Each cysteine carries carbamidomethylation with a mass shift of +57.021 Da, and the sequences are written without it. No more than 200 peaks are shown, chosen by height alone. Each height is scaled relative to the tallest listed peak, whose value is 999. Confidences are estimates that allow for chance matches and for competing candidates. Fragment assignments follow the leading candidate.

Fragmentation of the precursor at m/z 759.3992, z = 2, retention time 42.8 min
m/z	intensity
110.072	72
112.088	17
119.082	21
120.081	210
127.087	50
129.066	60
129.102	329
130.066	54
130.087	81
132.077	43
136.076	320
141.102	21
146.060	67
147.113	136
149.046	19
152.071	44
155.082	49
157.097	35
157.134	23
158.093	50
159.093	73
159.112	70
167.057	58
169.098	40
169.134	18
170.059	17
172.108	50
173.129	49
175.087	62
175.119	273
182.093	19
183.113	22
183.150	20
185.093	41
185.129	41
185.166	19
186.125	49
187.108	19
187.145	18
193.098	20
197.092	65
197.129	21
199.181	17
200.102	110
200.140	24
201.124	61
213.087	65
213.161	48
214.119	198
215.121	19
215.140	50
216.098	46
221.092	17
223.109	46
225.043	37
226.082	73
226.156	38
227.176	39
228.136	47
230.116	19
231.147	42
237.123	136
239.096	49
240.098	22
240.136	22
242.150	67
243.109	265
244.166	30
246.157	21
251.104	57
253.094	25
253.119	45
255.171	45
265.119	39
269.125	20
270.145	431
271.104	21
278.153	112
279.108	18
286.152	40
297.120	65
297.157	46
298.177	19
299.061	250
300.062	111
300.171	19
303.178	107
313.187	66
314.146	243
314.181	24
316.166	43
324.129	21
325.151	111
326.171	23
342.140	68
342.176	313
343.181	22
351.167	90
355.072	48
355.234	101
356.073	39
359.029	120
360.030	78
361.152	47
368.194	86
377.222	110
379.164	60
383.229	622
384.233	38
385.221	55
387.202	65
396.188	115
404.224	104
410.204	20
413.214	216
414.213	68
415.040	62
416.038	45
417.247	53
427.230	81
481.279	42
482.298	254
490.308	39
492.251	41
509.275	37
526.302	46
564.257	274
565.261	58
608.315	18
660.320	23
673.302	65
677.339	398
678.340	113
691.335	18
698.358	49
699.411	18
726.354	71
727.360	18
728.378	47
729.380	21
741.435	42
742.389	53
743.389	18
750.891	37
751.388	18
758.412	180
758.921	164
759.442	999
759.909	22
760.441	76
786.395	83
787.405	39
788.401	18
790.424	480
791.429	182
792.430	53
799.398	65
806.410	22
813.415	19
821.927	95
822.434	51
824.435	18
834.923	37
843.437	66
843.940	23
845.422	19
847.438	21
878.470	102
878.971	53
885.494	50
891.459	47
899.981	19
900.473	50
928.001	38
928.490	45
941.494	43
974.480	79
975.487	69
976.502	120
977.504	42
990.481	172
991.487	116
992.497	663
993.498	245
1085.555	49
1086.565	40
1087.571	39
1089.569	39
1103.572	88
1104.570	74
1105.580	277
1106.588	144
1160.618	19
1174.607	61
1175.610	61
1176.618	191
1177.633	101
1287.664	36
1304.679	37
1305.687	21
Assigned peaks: 112.088 -> R-NH3 immonium | 158.093 -> y1-NH3 | 159.093 -> W immonium | 175.119 -> y1 | 186.125 -> a2 | 197.092 -> b2-NH3 | 214.119 -> b2 | 215.121 -> b2+i | 246.157 -> y2 | 286.152 -> y3-NH3 | 303.178 -> y3 | 313.187 -> int(QAI) | 314.146 -> int(NQA) | 314.181 -> a3 | 325.151 -> b3-NH3 | 342.176 -> b3 | 343.181 -> b3+i | 385.221 -> a4 | 387.202 -> y4-NH3 | 396.188 -> b4-NH3 | 404.224 -> y4 | 413.214 -> b4 | 414.213 -> b4+i | 427.230 -> int(NQAI) | 509.275 -> b5-NH3 | 526.302 -> b5 | 564.257 -> y5 | 565.261 -> y5+i | 677.339 -> y6 | 678.340 -> y6+i | 728.378 -> b6 | 729.380 -> b6+i | 750.891 -> prec-NH3^2 | 751.388 -> prec-NH3^2+i | 790.424 -> y7 | 791.429 -> y7+i | 792.430 -> y7+2i | 824.435 -> b7-NH3 | 974.480 -> y8-H2O | 975.487 -> y8-H2O+i | 992.497 -> y8 | 993.498 -> y8+i | 1105.580 -> y9 | 1106.588 -> y9+i | 1176.618 -> y10 | 1304.679 -> y11 | 1305.687 -> y11+i
Putative peptide: VNQAIW(ox)LLCTGAR, 90%
Formula: C66H108N20O19S
Cleavages seen: 11 of 12
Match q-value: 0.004
Precursor neutral mass: 1516.784 Da
Order not shown by the fragments: V1-N2

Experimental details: The sample under study is from Mus musculus. The study asks how the GPCR Gpr54, activated by kisspeptin-10 (Kp-10), controls Src kinase activity in osteoclasts. Gpr54 was immunoprecipitated from RAW264.7 macrophage lysates with or without 20 minutes of Kp-10 treatment, and co-precipitated proteins, especially phosphatases, were identified by label-free mass spectrometry. Experimental condition: strain: RAW264.7; material: macrophage cell line whole-cell lysate; time: 20 minutes; extract: anti-Gpr54 immunoprecipitation, on-bead tryptic digest. The digestion used trypsin. Which instrument and fragmentation? Q Exactive and HCD.